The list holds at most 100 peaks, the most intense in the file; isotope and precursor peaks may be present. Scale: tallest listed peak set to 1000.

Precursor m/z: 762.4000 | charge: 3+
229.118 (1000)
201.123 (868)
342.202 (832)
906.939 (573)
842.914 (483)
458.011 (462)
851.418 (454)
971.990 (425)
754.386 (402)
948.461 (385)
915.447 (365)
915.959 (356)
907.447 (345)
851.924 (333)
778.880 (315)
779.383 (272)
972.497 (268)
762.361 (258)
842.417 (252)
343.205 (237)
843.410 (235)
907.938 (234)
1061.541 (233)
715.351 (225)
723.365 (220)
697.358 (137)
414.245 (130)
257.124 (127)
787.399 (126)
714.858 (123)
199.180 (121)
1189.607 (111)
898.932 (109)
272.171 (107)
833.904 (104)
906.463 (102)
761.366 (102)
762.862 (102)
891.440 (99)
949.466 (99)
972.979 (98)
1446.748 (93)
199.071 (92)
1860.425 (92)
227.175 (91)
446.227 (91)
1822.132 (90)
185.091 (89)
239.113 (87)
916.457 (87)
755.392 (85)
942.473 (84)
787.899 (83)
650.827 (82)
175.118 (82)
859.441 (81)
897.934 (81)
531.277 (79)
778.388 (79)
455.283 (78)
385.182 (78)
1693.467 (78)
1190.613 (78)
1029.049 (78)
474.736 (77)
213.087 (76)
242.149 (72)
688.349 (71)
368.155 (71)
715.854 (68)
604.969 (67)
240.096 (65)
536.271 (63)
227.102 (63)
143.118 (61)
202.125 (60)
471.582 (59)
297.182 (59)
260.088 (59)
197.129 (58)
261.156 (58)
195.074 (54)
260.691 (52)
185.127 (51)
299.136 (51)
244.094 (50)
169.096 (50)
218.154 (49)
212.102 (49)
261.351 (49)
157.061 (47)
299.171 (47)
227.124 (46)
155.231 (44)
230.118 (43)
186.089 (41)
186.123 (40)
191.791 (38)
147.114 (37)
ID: KDILLQQQQQLGHGGPEAAPR at M+1
Confidence in the match: tentative
Next best: KDILLQ(deam)QQQQLGHGGPEAAPR (speculative)
Source protein: Interferon regulatory factor 2-binding protein 2 (IRF2BP2, Q7Z5L9)
Location: 89-109
Observed mass: 2284.178 Da (M+1 peak)
Labelled peaks, taking the likeliest candidate: 175.118 y1, 272.171 y2, 414.245 y4, 697.358 y7, 754.386 y8, 891.440 y9, 446.227 y9(2+), 948.461 y10, 474.736 y10(2+), 1061.541 y11, 531.277 y11(2+), 1189.607 y12, 723.365 y14(2+), 787.399 y15(2+), 851.418 y16(2+), 650.827 y13-NH3(2+), 714.858 y14-NH3(2+), 778.388 y15-H2O(2+), 778.880 y15-NH3(2+), 842.417 y16-H2O(2+), 842.914 y16-NH3(2+), 227.102 b2-NH3, 212.102 int(GGP), 299.171 int(QLG), 342.202 int(DIL), 385.182 int(QQQ), 455.283 int(DILL), 343.205 int(DIL) iso1, 755.392 y8 iso1, 779.383 y15-NH3(2+) iso1, 787.899 y15(2+) iso1, 843.410 y16-NH3(2+) iso1, 851.924 y16(2+) iso1, 949.466 y10 iso1, 1190.613 y12 iso1

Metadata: This sample is of Homo sapiens origin. SILAC arginine labelling, urea lysis, 1:1 mixing, Lys-C and trypsin digestion, HILIC peptide fractionation, nano reversed-phase C18 50 cm column LC-MS/MS on a Q Exactive, Top10 data-dependent acquisition. Sample details: strain: U2OS; material: whole cell lysate; method: SILAC (light vs heavy arginine), Q Exactive Top10 DDA. Fragmentation was done with HCD.